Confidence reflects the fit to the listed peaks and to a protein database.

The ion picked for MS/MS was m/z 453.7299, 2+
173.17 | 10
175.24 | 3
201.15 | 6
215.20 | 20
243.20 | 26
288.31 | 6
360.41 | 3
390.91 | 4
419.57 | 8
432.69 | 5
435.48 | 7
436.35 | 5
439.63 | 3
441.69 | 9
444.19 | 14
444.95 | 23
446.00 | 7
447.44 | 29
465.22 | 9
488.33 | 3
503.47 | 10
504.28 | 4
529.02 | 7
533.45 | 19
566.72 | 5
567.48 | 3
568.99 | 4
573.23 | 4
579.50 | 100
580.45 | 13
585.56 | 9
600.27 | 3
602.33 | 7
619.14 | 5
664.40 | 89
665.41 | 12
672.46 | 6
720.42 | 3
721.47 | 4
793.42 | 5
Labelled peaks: 175.24 -> y1 +R | 288.31 -> y2 +I | 533.45 -> y4 +NM | 664.40 -> y5 +M | 793.42 -> y6 +E | 243.20 -> b2 +LE | 488.33 -> b4 +MN | 602.33 -> b5-NH3 | 215.20 -> a2 | 444.95 -> parent-H2O^2+ | 665.41 -> y5 iso1
First choice: LEMNMIR (confidence 99%)
PTMs: none
Backbone bonds with an ion: 6 of 6
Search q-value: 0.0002

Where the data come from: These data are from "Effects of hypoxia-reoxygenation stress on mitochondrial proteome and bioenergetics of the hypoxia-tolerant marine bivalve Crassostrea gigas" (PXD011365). Organism(s): Magallana gigas. Digest: trypsin. MS2 resolution: low (0.5 m/z tolerance).